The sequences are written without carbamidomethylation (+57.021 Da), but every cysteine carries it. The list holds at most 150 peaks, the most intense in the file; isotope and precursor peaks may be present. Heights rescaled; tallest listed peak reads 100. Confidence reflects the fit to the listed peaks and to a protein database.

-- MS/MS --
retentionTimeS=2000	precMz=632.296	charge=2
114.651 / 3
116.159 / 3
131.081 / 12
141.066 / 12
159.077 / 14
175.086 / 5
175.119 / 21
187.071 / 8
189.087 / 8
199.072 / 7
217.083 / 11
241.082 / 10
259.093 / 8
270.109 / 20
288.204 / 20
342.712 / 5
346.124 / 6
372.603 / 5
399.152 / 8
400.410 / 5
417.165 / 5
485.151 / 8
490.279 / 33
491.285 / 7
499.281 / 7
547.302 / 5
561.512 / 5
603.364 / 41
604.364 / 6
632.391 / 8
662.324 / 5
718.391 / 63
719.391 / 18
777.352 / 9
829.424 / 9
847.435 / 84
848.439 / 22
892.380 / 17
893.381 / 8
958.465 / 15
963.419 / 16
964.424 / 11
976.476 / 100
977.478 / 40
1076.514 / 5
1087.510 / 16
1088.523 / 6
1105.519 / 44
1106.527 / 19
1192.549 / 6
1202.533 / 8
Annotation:
* 131.081 = a_2
* 141.066 = b_2-H2O
* 159.077 = b_2
* 175.119 = y_1
* 189.087 = int(SE-CO)
* 199.072 = int(SE-H2O)
* 217.083 = int(SE)
* 241.082 = int(EE-H2O)
* 259.093 = int(EE)
* 270.109 = b_3-H2O
* 288.204 = y_2
* 346.124 = int(SEE)
* 399.152 = b_4-H2O
* 417.165 = b_4
* 490.279 = y_3
* 491.285 = y_3+i
* 603.364 = y_4
* 604.364 = y_4+i
* 718.391 = y_5
* 719.391 = y_5+i
* 829.424 = y_6-H2O
* 847.435 = y_6
* 848.439 = y_6+i
* 958.465 = y_7-H2O
* 976.476 = y_7
* 977.478 = y_7+i
* 1087.510 = y_8-H2O
* 1105.519 = y_8
* 1106.527 = y_8+i
* 1192.549 = y_9
Call: ASEEEDLW(+15.99)IR [90%]
Chemical formula: C54H82N14O21
Monoisotopic mass: 1262.5779 Da
Explained intensity: 82%
Taxon: Ferrimicrobium acidiphilum
Observed mass: 1262.577 Da

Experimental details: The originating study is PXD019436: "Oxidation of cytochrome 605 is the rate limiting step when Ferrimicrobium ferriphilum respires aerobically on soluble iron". Species sampled: Ferrimicrobium acidiphilum DSM 19497. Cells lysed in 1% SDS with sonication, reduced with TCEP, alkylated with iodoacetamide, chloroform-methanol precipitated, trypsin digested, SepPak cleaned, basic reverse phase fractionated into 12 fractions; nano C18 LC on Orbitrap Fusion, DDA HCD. Digestion: trypsin. Instrument: Orbitrap Fusion; fragmentation: HCD.